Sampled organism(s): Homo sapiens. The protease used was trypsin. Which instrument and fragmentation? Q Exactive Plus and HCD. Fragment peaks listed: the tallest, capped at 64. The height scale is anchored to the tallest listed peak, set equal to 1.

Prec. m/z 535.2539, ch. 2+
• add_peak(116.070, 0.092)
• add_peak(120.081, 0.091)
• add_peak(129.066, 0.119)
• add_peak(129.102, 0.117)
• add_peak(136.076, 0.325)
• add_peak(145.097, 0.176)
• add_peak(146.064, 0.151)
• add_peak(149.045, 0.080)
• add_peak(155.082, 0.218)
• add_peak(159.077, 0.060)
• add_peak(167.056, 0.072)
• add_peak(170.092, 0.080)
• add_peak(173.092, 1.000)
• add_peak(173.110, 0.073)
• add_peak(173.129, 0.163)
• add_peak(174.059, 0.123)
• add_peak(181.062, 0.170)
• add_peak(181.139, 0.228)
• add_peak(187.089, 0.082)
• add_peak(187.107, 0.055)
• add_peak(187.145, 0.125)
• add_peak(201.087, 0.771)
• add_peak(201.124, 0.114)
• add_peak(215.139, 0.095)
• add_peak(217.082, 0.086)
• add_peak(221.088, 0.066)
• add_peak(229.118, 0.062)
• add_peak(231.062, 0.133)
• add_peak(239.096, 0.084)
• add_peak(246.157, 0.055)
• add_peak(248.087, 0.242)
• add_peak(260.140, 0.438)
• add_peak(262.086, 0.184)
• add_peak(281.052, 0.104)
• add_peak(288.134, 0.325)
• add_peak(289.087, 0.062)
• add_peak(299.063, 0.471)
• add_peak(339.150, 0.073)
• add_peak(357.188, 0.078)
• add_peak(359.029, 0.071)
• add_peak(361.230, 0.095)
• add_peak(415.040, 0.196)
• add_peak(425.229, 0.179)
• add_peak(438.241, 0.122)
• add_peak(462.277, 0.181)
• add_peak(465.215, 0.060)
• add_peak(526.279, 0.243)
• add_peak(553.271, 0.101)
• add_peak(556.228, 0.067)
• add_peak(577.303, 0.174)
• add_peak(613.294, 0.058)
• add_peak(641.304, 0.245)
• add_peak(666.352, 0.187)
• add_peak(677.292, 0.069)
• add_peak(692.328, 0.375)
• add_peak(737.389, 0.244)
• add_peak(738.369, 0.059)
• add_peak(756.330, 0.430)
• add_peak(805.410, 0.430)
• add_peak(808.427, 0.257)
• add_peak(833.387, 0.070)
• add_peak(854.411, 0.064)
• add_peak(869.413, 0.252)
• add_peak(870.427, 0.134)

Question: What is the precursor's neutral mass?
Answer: That works out to 1068.493 Da: (m/z − 1.00728) × 2.

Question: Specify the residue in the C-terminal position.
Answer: Arginine, i.e. R.

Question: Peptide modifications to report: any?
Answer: Yes. On the peptide: oxidation on M8 and a heavy SILAC label on R9.

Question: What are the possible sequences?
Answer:
#1 AELDDTPM(+15.99)R(+6.02) (high, 99%)

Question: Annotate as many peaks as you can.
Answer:
173.092	a2+
201.087	b2+
756.330	y6+
692.328	y6-CH4SO+
869.413	y7+
641.304	y5+
526.279	y4+
181.139	y1+
462.277	y4-CH4SO+
425.229	y3+
577.303	y5-CH4SO+
361.230	y3-CH4SO+

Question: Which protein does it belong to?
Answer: Splicing factor, proline- and glutamine-rich (SFPQ, P23246), residues 350 to 358.

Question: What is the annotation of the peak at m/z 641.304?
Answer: m/z 641.304 represents y5+, namely the last 5 residues (DTPMR), charge 1+.